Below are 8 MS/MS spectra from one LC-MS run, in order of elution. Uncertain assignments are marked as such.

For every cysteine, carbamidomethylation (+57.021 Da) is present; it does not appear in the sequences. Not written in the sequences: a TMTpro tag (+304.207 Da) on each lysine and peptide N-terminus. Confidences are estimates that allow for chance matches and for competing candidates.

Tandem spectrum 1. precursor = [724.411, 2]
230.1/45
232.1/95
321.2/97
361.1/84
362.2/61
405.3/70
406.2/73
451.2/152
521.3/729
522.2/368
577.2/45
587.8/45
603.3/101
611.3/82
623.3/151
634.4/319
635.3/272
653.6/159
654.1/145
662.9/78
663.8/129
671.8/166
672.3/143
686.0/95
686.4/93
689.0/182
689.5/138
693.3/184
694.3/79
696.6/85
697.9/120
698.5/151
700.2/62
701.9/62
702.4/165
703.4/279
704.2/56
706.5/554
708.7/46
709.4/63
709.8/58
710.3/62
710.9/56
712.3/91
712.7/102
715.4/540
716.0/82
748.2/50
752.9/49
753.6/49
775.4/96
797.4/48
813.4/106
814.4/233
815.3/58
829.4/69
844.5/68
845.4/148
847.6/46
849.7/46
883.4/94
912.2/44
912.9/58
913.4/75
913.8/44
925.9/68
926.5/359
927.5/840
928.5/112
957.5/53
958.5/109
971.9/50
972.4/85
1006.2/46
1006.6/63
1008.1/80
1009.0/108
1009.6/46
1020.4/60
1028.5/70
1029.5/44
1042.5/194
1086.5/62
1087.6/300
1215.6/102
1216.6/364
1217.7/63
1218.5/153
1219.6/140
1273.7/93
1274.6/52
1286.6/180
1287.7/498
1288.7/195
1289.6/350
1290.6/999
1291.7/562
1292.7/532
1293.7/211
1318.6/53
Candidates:
1. TDIPLLEEGR isolated at M+1 (85%)
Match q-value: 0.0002; Order not fixed by the main ion series: P4-L5, G9-R10
Annotated peaks: {"521.3": "b2", "715.4": "p-H2O^2", "926.5": "y8", "634.4": "b3", "703.4": "a4", "698.5": "y6-H2O", "813.4": "y7", "1215.6": "b8", "603.3": "y5", "232.1": "y2", "361.1": "y3", "406.2": "b1", "844.5": "b5", "1086.5": "b7", "957.5": "b6"}

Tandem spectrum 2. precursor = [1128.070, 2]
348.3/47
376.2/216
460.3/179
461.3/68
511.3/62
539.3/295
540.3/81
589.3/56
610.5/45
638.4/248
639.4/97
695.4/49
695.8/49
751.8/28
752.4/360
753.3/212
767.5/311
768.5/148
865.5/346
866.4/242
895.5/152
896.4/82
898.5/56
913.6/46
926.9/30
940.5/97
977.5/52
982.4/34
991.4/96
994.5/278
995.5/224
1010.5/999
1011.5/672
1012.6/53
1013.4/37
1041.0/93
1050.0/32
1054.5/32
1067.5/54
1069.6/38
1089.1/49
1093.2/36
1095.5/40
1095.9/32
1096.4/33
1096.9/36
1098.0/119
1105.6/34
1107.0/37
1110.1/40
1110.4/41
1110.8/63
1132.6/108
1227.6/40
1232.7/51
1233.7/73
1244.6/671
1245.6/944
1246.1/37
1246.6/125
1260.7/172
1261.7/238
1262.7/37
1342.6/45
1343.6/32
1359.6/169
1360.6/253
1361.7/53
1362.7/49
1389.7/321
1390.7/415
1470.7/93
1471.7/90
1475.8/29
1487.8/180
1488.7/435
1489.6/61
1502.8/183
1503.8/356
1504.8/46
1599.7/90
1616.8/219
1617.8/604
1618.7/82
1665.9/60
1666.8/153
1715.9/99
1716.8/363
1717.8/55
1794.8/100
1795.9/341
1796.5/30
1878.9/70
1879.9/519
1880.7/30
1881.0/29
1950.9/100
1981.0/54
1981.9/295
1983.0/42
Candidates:
1. AYVEQDLHEIYEGEVR isolated at M+1 (98%)
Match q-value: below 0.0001; Order not fixed by the main ion series: L7-H8, G13-E14, V15-R16
Annotated peaks: {"1010.5": "b6", "1011.5": "b6 isotope", "1244.6": "y10", "752.4": "y6", "865.5": "y7", "1389.7": "b9", "767.5": "b4", "539.3": "b2", "994.5": "y8", "638.4": "b3", "866.4": "y7 isotope", "995.5": "y8 isotope", "1616.8": "y13", "376.2": "b1", "753.3": "y6 isotope", "1502.8": "b10", "1487.8": "y12", "460.3": "y4", "1260.7": "b8", "1359.6": "y11", "895.5": "b5", "768.5": "b4 isotope", "1794.8": "b12", "1715.9": "y14", "639.4": "b3 isotope", "1470.7": "y12-NH3", "1471.7": "y12-NH3 isotope", "1599.7": "y13-NH3", "896.4": "b5 isotope", "540.3": "b2 isotope", "1878.9": "y15", "461.3": "y4 isotope", "511.3": "a2", "1665.9": "b11", "589.3": "y5", "1981.0": "b14", "977.5": "y8-NH3", "1232.7": "a8", "348.3": "a1", "610.5": "a3", "1342.6": "y11-NH3", "1227.6": "y10-NH3", "1105.6": "b7-H2O", "982.4": "a6", "1343.6": "y11-NH3 isotope"}

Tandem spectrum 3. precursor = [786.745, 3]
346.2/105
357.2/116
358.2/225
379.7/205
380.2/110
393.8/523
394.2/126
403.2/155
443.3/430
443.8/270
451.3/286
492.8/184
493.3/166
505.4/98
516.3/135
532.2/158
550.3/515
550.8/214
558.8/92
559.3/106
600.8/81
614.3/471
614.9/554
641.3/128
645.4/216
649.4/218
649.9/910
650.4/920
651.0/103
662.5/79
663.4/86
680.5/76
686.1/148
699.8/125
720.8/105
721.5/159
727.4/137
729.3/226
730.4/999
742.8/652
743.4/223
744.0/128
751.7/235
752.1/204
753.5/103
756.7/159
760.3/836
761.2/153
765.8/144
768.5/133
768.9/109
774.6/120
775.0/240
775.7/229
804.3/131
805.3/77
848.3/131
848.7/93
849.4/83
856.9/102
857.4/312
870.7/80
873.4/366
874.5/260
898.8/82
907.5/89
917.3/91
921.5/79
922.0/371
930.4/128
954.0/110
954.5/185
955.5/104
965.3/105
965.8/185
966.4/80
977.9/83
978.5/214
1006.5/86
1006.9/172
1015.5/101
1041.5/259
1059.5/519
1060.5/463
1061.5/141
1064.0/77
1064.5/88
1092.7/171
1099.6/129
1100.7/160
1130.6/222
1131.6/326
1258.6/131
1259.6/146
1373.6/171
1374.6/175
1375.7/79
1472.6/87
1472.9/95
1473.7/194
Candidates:
1. SISGHVVDQAWIDELGNGR isolated at M+1 (99%)
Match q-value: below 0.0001; Order not fixed by the main ion series: S1-I2, S3-G4, G18-R19
Annotated peaks: {"649.9": "b10^2", "760.3": "y7", "742.8": "b11^2", "393.8": "b5^2", "1059.5": "y9", "550.3": "b8^2", "614.3": "b9^2", "443.3": "b6^2", "873.4": "y8", "857.4": "b13^2", "874.5": "y8 isotope", "1130.6": "y10", "649.4": "b4", "645.4": "y6", "492.8": "b7^2", "1374.6": "y12 isotope", "1373.6": "y12", "403.2": "y4", "761.2": "y7 isotope", "516.3": "y5", "768.5": "b5-H2O", "1258.6": "y11", "1099.6": "b8", "346.2": "y3", "505.4": "b2", "1472.9": "y13", "1006.5": "b16^2", "977.9": "b15^2", "921.5": "b14^2", "1064.0": "b17^2"}

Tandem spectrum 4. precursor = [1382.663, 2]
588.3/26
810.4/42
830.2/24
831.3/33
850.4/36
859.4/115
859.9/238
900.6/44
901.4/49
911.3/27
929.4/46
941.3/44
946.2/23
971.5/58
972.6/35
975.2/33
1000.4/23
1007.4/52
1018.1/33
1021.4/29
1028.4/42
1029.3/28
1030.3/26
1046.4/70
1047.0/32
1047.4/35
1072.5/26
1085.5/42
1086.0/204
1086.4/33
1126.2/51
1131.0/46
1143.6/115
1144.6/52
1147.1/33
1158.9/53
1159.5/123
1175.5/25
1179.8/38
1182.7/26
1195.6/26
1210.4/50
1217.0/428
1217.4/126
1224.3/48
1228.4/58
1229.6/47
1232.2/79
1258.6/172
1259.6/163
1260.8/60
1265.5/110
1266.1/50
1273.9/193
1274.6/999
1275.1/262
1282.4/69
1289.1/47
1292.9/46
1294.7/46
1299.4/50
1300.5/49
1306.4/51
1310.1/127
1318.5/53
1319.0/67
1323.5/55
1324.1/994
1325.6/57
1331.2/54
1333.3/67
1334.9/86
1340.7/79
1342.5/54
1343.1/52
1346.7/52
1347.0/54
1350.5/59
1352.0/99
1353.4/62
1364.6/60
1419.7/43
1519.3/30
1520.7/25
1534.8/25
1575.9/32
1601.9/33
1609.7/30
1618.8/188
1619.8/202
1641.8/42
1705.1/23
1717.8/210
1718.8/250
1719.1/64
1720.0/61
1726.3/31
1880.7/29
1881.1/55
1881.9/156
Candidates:
1. YKAGDDCTVVYCEFDDVV isolated at M+1 (99%)
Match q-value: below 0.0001; Order not fixed by the main ion series: Y1-K2, G4-D5, C7-V9, C12-E13
Annotated peaks: {"1274.6": "b16^2", "1217.0": "b15^2", "1718.8": "b10 isotope", "1717.8": "b10", "1086.0": "b13^2", "1619.8": "b9 isotope", "1618.8": "b9", "1258.6": "b6", "1259.6": "b6 isotope", "1159.5": "b14^2", "1143.6": "b5", "859.4": "b10^2", "1046.4": "y8", "971.5": "b3", "1881.1": "b11", "1144.6": "b5 isotope", "900.6": "b2", "972.6": "b3 isotope"}

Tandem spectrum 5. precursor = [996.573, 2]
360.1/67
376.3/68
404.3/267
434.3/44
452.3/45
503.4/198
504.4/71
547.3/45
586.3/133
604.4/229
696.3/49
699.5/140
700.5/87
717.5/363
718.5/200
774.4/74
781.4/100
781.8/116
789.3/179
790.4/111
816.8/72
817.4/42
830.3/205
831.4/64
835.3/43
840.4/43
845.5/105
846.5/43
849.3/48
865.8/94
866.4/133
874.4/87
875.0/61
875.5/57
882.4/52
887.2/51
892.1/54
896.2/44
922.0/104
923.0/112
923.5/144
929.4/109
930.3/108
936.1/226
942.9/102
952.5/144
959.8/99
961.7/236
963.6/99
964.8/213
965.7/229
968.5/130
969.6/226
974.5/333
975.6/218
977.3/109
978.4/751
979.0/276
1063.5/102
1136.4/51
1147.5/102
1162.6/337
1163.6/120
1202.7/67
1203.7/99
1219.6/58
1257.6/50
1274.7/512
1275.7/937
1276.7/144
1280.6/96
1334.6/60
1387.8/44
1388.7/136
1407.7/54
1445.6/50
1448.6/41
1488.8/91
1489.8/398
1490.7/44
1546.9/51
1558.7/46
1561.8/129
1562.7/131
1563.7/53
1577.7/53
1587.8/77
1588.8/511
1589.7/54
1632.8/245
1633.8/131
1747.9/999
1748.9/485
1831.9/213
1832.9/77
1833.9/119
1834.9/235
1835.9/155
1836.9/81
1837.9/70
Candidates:
1. VVTLPTATDLTEAVTR isolated at M+1 (80%)
Annotated peaks: {"1274.7": "y12", "717.5": "b4", "404.3": "b1", "604.4": "b3", "969.6": "b7-NH3", "718.5": "b4 isotope", "503.4": "b2", "789.3": "y7", "699.5": "b4-H2O", "586.3": "b3-H2O", "790.4": "y7 isotope", "1488.8": "y14", "1587.8": "y15", "504.4": "b2 isotope", "376.3": "a1", "1202.7": "b9", "1257.6": "y12-NH3", "1387.8": "y13"}

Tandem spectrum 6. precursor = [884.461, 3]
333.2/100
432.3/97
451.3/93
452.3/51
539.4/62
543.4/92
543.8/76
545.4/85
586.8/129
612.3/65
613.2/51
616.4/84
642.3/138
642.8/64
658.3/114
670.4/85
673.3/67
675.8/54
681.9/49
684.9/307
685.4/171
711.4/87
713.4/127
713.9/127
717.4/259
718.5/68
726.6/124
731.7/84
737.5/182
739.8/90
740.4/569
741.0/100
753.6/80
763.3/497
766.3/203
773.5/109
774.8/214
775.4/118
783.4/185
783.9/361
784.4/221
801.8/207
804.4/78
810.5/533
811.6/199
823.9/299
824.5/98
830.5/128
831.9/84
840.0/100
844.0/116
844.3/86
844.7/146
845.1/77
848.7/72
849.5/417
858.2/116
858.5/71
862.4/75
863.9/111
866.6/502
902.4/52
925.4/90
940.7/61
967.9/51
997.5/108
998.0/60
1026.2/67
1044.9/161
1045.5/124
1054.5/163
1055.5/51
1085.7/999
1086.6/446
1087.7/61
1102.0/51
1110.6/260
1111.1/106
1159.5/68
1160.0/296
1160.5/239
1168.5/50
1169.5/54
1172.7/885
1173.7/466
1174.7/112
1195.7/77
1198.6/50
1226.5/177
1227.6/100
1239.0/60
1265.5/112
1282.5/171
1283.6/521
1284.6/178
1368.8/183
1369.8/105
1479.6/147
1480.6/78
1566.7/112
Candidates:
1. CFVVDEN(deam)GGPVSPSAITALVASR (95%)
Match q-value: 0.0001; Order not fixed by the main ion series: C1-F2, P10-V11, P13-S14
Annotated peaks: {"1085.7": "y11", "1172.7": "y12", "740.4": "b11^2", "810.5": "b4", "1283.6": "b9", "1173.7": "y12 isotope", "1086.6": "y11 isotope", "783.9": "b12^2", "684.9": "y14^2", "1160.0": "b20^2", "1110.6": "b19^2", "717.4": "y7", "774.8": "b12-H2O^2", "811.6": "b4 isotope", "1368.8": "y14", "1284.6": "b9 isotope", "1226.5": "b8", "1054.5": "b6", "1479.6": "b11", "586.8": "y12^2", "830.5": "y8", "713.4": "y15^2", "1265.5": "b9-H2O", "1566.7": "b12", "863.9": "y18^2", "1369.8": "y14 isotope", "333.2": "y3", "1227.6": "b8 isotope", "432.3": "y4", "451.3": "y9^2", "543.4": "y11^2", "925.4": "b5", "711.4": "b3", "545.4": "y5", "616.4": "y6", "1480.6": "b11 isotope", "1195.7": "b21^2", "718.5": "y7 isotope", "612.3": "b2", "1239.0": "b22^2", "1169.5": "b7", "902.4": "b15-H2O^2", "967.9": "b16^2", "1055.5": "b6 isotope", "1198.6": "a8"}

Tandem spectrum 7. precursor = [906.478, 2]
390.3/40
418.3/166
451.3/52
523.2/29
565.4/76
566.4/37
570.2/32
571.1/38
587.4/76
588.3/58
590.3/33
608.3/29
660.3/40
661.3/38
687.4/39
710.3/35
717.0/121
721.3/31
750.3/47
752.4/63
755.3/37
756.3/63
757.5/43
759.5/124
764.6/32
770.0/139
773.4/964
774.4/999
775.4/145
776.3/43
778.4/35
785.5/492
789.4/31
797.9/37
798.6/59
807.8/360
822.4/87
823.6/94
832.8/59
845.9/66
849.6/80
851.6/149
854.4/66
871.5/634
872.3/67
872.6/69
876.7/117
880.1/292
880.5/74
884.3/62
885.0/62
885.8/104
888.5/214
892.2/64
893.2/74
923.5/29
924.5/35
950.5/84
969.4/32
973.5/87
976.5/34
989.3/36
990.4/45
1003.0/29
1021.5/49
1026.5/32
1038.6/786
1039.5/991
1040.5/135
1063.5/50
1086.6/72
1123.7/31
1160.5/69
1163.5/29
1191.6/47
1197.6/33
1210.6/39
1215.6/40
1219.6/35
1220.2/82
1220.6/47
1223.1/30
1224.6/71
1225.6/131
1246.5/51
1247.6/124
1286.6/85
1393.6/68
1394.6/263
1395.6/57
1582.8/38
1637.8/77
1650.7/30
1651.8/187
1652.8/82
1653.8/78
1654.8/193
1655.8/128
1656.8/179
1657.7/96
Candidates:
1. LFSGITDWPWER isolated at M+1 (99%)
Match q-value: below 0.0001; Order not fixed by the main ion series: S3-I5, P9-R12
Annotated peaks: {"773.4": "y5", "1038.6": "b7", "888.5": "y6", "418.3": "b1", "822.4": "b5", "587.4": "y4", "565.4": "b2", "1224.6": "b8", "1393.6": "y11", "756.3": "y5-NH3", "1246.5": "y10", "390.3": "a1", "566.4": "b2 isotope", "755.3": "y5-H2O", "570.2": "y4-NH3", "923.5": "b6"}

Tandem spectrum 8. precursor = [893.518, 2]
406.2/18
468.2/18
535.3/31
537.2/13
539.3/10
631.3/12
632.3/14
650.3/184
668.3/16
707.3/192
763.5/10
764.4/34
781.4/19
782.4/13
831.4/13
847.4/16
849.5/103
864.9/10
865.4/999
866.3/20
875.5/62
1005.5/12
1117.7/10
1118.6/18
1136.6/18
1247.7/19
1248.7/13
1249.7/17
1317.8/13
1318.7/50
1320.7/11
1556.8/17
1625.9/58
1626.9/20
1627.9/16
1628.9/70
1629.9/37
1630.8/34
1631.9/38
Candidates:
1. YAELLQLIAAGYR isolated at M+1 (45%)
2. YAELLQ(deam)LIAAGYR (45%)
The extra dalton could be deamidation or an isotope peak.
Annotated peaks, taking the likeliest candidate: {"650.3": "y6 or b3-H2O", "764.4": "b4-NH3", "537.2": "y5"}

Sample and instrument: Taxon: Streptomyces formicae. Sample details: material: whole-cell biomass; medium: SFM agar; time: 5 days growth. Digestion of the proteins employed trypsin. Instrument and fragmentation method: Orbitrap Eclipse, CID. Fragments were measured at unit resolution, so match them within 0.5 m/z.